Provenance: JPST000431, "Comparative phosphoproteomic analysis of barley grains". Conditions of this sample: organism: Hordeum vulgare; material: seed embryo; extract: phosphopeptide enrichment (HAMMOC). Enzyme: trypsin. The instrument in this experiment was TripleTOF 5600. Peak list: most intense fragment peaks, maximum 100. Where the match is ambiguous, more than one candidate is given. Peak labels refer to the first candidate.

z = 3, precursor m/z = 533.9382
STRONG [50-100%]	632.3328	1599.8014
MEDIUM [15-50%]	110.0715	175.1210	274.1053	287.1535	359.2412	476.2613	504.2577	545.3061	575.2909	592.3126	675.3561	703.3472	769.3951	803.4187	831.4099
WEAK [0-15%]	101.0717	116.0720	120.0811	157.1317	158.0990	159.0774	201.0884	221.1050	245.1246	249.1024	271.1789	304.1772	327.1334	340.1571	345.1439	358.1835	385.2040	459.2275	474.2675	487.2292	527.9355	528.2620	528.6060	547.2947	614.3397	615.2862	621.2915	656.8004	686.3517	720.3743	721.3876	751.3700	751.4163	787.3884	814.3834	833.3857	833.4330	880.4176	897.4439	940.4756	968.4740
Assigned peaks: y1 +R = 175.1210 | y3 +AI = 359.2412 | y4 +D = 474.2675 | y5 +A = 545.3061 | y6 +S = 632.3328 | y7 +H = 769.3951 | y7 2+ = 385.2040 | y8 +Q = 897.4439 | b2 +FR = 304.1772 | b4 +AE = 504.2577 | b5 +A = 575.2909 | b6 +Q = 703.3472 | b7 +Q = 831.4099 | b8 +H = 968.4740 | b9 2+ +S = 528.2620 | b11 2+ +AD = 621.2915 | b12 2+ +A = 656.8004 | y2-NH3 = 271.1789 | y7-H2O = 751.3700 | y8-NH3 = 880.4176 | b2-NH3 = 287.1535 | b3-NH3 = 358.1835 | b4-NH3 = 487.2292 | b7-NH3 = 814.3834 | a4 = 476.2613 | a6 = 675.3561 | a7 = 803.4187 | a8 = 940.4756 | precursor-H2O 3+ = 527.9355 | precursor = 1599.8014 | int SA = 159.0774 | int AE = 201.0884 | int SAD = 274.1053 | int SADA = 345.1439 | Q immonium = 101.0717 | H immonium = 110.0715 | F immonium = 120.0811
Best candidate: FRAEAQQHSADAIR
Estimated probability: 0.99
Formula: C67H106N24O22; Calculated monoisotopic mass: 1598.7914 Da; Mass error: +0.9 ppm; Intensity explained: 87%; Backbone bonds with an ion: 11 of 13; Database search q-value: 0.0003; Observed mass: 1598.793 Da; Order not shown by the fragments: F1-R2, A3-E4